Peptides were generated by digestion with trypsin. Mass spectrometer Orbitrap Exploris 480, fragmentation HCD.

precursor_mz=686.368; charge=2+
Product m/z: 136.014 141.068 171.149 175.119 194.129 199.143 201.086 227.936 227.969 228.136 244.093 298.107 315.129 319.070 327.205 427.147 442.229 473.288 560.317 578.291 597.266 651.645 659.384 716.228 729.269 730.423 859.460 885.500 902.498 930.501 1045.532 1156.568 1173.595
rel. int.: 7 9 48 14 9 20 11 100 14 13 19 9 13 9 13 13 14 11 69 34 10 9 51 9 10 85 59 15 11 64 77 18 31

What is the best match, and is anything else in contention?
VVQDAEAVSAVQR
Chance of being right: 0.99
Not ruled out: none close

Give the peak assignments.
171.149 a2, 175.119 y1, 199.143 b2, 201.086 internal-AE, 228.136 internal-VQ, 244.093 internal-QD, 315.129 internal-QDA, 327.205 b3, 442.229 b4, 473.288 y4, 560.317 y5, 578.291 y11-H2O++, 659.384 y6, 730.423 y7, 859.460 y8, 930.501 y9, 1045.532 y10, 1156.568 y11-NH3, 1173.595 y11

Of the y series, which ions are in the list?
y1, y4, y5, y6, y7, y8, y9, y10 and y11.